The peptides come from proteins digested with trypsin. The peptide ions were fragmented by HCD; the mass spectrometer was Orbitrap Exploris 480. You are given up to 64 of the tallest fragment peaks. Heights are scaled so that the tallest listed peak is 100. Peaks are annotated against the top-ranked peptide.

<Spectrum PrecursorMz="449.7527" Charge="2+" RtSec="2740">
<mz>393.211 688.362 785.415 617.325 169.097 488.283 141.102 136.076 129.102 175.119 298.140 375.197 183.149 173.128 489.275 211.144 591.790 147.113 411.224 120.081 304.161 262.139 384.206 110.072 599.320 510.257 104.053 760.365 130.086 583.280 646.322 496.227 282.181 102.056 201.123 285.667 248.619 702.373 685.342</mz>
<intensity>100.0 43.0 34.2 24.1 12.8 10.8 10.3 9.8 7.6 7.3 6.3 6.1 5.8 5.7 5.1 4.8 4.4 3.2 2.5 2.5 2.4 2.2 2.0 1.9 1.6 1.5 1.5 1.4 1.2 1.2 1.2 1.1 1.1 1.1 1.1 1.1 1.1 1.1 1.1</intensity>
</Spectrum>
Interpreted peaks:
175.119,y1
304.161,y2
375.197,y3
488.283,y4
617.325,y5
688.362,y6
785.415,y7
393.211,y7++
211.144,b2
282.181,b3
411.224,b4
599.320,y5-H2O
384.206,y7-H2O++
183.149,a2
141.102,int(PA-CO)
169.097,int(PA)
298.140,int(PAE)
102.056,imm(E)
First choice: IPAELAER (firm, 99%)
Molecular formula: C39H67N11O13 | Error: -1.3 ppm | Backbone bonds with an ion: 7 of 7 | Source protein: 3-methyl-2-oxobutanoate hydroxymethyltransferase (panB, A0A6N2U994) | Protein's organism: Bacteroides intestinalis | Residues whose order the peaks leave open: none